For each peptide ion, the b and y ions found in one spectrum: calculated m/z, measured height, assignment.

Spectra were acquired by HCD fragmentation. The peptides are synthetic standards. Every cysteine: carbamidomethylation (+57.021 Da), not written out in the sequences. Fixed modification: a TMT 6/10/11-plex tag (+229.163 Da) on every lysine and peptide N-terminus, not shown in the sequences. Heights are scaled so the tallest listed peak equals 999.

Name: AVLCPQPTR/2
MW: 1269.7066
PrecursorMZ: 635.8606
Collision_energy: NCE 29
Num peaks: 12
175.119 440 y1
301.207 639 b1
373.219 220 y3
400.276 529 b2
513.360 400 b3
598.331 430 y5
673.390 999 b4
758.361 370 y6
871.445 689 y7
898.502 999 b6
970.514 699 y8
1096.602 290 b8

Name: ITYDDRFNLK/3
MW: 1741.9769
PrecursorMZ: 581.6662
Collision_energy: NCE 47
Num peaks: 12
343.254 579 b1
376.276 999 y1
444.302 450 b2
453.790 210 y5++
489.360 360 y2
497.264 40 b6++
511.303 240 y6++
603.403 230 y3
607.365 110 b3
722.392 350 b4
750.471 180 y4
837.419 210 b5

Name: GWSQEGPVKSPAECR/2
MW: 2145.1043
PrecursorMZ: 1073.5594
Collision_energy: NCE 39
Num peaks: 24
175.119 629 y1
287.192 999 b1
335.150 819 y2
464.192 80 y3
473.271 539 b2
560.303 400 b3
632.282 549 y5
636.850 50 y9++
665.361 120 y10++
688.362 490 b4
714.406 140 b9++
719.314 380 y6
757.922 50 b10++
817.404 480 b5
837.428 80 y13++
874.426 340 b6
971.478 90 b7
1070.547 260 b8
1076.572 140 y7
1272.693 190 y9
1329.715 549 y10
1427.805 60 b9
1458.757 140 y11
1673.848 120 y13

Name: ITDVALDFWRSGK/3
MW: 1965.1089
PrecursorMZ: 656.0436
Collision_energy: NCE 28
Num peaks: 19
338.719 10 y4++
343.254 120 b1
376.276 30 y1
431.758 30 y5++
433.297 60 y2
444.302 20 b2
505.293 999 y6++
520.329 120 y3
559.329 240 b3
562.806 20 y7++
658.397 30 b4
704.401 250 y10++
723.901 20 b10++
729.434 50 b5
761.914 20 y11++
812.438 70 y12++
842.518 20 b6
957.545 200 b7
1104.614 20 b8

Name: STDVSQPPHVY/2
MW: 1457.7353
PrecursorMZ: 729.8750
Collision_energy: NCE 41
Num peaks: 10
182.081 20 y1
317.202 60 b1
418.208 40 y3
418.250 30 b2
515.261 70 y4
533.277 999 b3
612.314 100 y5
632.345 529 b4
719.377 400 b5
847.436 689 b6

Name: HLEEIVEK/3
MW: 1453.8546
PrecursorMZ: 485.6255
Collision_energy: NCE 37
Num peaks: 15
184.118 30 b1++
240.660 60 b2++
305.182 340 b3++
367.229 619 b1
369.703 490 b4++
376.276 549 y1
426.245 30 b5++
480.313 270 b2
505.318 999 y2
604.387 629 y3
609.356 380 b3
717.471 80 y4
738.398 829 b4
846.513 30 y5
851.482 110 b5

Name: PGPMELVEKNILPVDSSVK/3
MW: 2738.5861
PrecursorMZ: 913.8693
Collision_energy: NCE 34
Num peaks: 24
376.276 310 y1
384.244 103 b2
475.344 34 y2
480.782 34 y7++
562.376 34 y3
649.408 310 y4
720.420 103 b9++
741.380 34 b5
764.435 207 y5
777.442 379 b10++
829.516 103 y11++
833.984 517 b11++
854.464 34 b6
863.504 103 y6
890.526 999 b12++
894.038 34 y12++
953.533 34 b7
960.556 655 y7
988.586 34 b14++
1000.114 34 y14++
1046.100 207 b15++
1073.640 138 y8
1082.575 69 b8
1178.682 34 y17++

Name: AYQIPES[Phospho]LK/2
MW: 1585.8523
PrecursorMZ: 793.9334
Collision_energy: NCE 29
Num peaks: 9
301.207 330 b1
376.276 480 y1
464.271 230 b2
489.360 270 y2
592.329 789 b3
656.358 30 y3
705.413 999 b4
882.453 200 y5
931.509 60 b6

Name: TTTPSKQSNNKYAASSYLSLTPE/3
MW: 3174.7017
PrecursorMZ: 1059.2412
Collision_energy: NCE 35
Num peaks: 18
148.060 30 y1
245.113 999 y2
331.218 70 b1
346.161 130 y3
432.266 50 b2
533.313 70 b3
537.832 30 b6++
601.861 40 b7++
645.377 30 b8++
702.398 20 b9++
1019.580 50 b12++
1055.099 70 b13++
1090.618 70 b14++
1134.134 30 b15++
1177.650 40 b16++
1259.181 70 b17++
1315.723 70 b18++
1359.239 70 b19++